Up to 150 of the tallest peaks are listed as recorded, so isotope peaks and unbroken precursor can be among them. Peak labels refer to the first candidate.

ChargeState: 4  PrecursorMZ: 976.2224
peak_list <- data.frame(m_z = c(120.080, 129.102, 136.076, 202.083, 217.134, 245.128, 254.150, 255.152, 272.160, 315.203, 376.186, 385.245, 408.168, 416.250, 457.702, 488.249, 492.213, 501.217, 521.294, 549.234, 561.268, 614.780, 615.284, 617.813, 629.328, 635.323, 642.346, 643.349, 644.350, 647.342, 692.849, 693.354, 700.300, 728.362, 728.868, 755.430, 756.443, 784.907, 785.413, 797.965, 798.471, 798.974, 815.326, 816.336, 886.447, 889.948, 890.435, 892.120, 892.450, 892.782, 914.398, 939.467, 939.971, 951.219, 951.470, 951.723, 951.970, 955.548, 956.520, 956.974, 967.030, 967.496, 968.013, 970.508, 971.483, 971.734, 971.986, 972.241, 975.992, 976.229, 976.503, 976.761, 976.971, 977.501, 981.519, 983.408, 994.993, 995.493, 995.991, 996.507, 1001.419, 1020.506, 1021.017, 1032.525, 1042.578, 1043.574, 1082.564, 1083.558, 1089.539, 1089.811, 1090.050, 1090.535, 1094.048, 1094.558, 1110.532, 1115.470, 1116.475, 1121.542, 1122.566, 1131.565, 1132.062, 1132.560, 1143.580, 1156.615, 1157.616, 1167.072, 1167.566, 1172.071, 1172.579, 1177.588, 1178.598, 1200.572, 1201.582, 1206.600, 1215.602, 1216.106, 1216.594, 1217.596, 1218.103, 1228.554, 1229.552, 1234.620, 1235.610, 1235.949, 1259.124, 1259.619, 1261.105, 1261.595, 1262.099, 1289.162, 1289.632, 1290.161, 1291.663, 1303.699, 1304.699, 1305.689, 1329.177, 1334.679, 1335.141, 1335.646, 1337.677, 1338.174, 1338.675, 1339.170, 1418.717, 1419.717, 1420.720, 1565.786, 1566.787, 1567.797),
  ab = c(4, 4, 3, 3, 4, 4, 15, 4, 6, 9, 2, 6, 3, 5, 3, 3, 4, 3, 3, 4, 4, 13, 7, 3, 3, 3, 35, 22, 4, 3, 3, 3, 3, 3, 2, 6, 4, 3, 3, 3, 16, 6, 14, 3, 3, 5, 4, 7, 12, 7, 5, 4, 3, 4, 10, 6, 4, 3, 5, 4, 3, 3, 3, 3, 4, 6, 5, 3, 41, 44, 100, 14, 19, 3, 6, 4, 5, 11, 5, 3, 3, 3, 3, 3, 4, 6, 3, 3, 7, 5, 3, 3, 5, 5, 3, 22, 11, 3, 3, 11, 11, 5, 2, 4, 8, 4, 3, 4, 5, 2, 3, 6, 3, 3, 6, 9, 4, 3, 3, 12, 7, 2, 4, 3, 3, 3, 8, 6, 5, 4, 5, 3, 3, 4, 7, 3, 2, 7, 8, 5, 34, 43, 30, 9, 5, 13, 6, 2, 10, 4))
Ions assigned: 521.29 -> y5 | 981.52 -> y9 | 1082.56 -> y10 +T | 1020.51 -> y18^2 | 1094.05 -> y19^2 +F | 1143.58 -> y20^2 +V | 1172.07 -> y21^2 +G | 1215.60 -> y22^2 +S | 1289.16 -> y23^2 +F | 1337.68 -> y24^2 +P | 892.12 -> y24^3 | 1206.60 -> y33^3 | 700.30 -> b6 | 815.33 -> b7 +D | 408.17 -> b7^2 | 914.40 -> b8 +V | 457.70 -> b8^2 | 1001.42 -> b9 +S | 501.22 -> b9^2 | 1115.47 -> b10 +N | 1228.55 -> b11 +I | 614.78 -> b11^2 | 129.10 -> y1-H2O | 983.41 -> b9-H2O | 492.21 -> b9-H2O^2 | 549.23 -> b10-H2O^2 | 971.73 -> prec-H2O^4 | 971.99 -> prec-NH3^4 | 976.23 -> prec^4 | 488.25 -> int(PFSGV) | 635.32 -> int(PFSGVF) | 120.08 -> F immonium | 136.08 -> Y immonium | 615.28 -> b11^2 isotope | 816.34 -> b7 isotope | 892.45 -> y24^3 isotope | 892.78 -> y24^3 2nd isotope | 972.24 -> prec-NH3^4 isotope | 1094.56 -> y19^2 isotope | 1116.48 -> b10 isotope | 1172.58 -> y21^2 isotope | 1216.11 -> y22^2 isotope | 1229.55 -> b11 isotope | 1338.17 -> y24^2 isotope | 1338.68 -> y24^2 2nd isotope | 1339.17 -> y24^2 3rd isotope
Rank 1: RQDNGEDVSNIPFSGVFSIYYESSKTPSYITVSSK
Est. probability: 90%
Theoretical neutral mass: 3900.8694 Da
Precursor mass error: -2.3 ppm
Share of listed intensity explained: 36%
Bonds covered: 16 of 34
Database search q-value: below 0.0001
Neutral mass: 3900.860 Da

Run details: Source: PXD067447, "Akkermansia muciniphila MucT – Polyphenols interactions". Biological source: Akkermansia muciniphila ATCC BAA-835. Protease used: trypsin. Spectra were acquired by HCD fragmentation; the instrument was Orbitrap Exploris 480.